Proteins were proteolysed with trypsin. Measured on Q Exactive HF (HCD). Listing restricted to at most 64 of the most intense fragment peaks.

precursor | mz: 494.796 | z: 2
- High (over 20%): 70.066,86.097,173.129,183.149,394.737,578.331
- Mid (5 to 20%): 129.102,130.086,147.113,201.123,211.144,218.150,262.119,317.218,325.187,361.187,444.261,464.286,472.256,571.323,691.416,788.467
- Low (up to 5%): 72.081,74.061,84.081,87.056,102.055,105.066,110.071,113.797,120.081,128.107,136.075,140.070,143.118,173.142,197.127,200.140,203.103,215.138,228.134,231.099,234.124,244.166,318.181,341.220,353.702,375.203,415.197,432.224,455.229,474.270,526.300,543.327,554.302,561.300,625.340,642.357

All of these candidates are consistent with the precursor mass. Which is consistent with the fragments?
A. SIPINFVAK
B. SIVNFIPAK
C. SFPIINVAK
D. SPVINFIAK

SIPINFVAK, option A. Series b and y, matched ions: 9 for A, 6 for B, 3 for C and 2 for D.

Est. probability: 99%
Matched peaks:
  70.066 imm. P
  72.081 imm. V
  84.081 imm. K-NH3
  86.097 imm. L/I
  87.056 imm. N
  120.081 imm. F
  129.102 y(1)-H2O
  130.086 y(1)-NH3
  147.113 y(1)
  173.129 a(2)
  183.149 int(IP-CO)
  200.140 y(2)-H2O
  201.123 b(2)
  211.144 int(IP)
  218.150 y(2)
  228.134 int(IN)
  234.124 int(NF-CO)
  262.119 int(NF)
  317.218 y(3)
  318.181 int(FVA)
  325.187 int(PIN)
  361.187 int(NFV)
  375.203 int(INF)
  394.737 y(7)^2
  432.224 int(NFVA)
  464.286 y(4)
  472.256 int(PINF)
  474.270 int(INFV)
  561.300 y(5)-NH3
  571.323 int(PINFV)
  578.331 y(5)
  642.357 int(PINFVA)
  691.416 y(6)
  788.467 y(7)